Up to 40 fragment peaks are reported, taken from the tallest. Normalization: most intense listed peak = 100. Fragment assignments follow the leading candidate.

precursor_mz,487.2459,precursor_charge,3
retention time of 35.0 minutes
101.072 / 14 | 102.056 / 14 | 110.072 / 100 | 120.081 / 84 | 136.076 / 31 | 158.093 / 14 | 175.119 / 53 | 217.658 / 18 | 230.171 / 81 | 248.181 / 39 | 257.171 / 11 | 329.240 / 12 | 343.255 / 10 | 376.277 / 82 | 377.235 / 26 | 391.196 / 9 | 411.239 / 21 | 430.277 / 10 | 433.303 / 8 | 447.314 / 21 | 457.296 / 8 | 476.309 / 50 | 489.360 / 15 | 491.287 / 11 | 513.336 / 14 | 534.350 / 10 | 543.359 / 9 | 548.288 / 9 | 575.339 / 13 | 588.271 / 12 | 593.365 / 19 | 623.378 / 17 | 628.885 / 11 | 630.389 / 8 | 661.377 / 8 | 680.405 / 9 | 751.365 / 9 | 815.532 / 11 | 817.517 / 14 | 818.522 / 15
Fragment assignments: 175.119 -> y1 +R | 391.196 -> y3 +SE | 476.309 -> b2 +[+229.1629]-FV | 623.378 -> b3 +F | 680.405 -> b4 +G | 158.093 -> y1-NH3 | 101.072 -> imm. Q | 102.056 -> imm. E | 120.081 -> imm. F | 230.171 -> cleaved tag
Possible peptides:
- [+229.1629]-FVFGQNM[+15.9949]SER | 0.99
PTMs: a TMT 6/10/11-plex tag on the N-terminus and oxidation on M7
Elemental formula: C61[13C]4H99N16[15N]O19S
Monoisotopic mass: 1458.7128 Da
Mass error: +2.1 ppm
Explained intensity: 37%
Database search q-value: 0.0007
Order taken from the database: F1-V2, Q5-M7, S8-E9

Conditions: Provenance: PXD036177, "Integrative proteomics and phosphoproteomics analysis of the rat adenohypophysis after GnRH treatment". The sample comes from Rattus norvegicus. Conditions of this sample: material: adenohypophysis; multiplexed conditions: negative control and GnRH (gonadorelin) treated. enzyme=trypsin. The mass spectrometer used was Q Exactive HF, with HCD as the fragmentation method.